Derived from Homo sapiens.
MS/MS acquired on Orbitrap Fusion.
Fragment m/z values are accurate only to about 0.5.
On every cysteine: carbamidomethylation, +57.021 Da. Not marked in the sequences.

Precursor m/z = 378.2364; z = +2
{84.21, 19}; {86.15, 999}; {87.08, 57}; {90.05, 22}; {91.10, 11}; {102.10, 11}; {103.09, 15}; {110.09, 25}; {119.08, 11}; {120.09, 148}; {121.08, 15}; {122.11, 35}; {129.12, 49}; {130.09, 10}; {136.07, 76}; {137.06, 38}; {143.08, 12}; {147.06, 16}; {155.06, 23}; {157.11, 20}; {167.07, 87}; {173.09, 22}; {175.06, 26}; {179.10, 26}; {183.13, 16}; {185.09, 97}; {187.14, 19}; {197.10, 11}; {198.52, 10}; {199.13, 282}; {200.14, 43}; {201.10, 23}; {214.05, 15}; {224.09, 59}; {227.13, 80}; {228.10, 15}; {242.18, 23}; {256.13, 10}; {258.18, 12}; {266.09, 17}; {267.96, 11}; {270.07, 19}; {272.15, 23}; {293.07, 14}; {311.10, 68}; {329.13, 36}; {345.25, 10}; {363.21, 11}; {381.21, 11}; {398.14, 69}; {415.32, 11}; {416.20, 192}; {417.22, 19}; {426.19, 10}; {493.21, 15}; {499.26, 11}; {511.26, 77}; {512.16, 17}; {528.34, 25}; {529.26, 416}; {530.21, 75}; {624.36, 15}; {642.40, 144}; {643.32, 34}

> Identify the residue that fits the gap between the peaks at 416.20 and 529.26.
Between the peaks lies a gap of 113.06, matching leucine or isoleucine (L/I), for which the residue mass is 113.08.

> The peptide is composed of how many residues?
A total of 7 residues.

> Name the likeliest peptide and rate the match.
1. ILISGSR[+10.0083] - 0.99

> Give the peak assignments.
185.09: y1 | 272.15: y2 | 329.13: y3 | 416.20: y4 | 529.26: y5 | 642.40: y6 | 227.13: b2 | 167.07: y1-H2O | 311.10: y3-H2O | 398.14: y4-H2O | 511.26: y5-H2O | 199.13: a2 | 417.22: y4 isotope | 512.16: y5-H2O isotope | 530.21: y5 isotope | 643.32: y6 isotope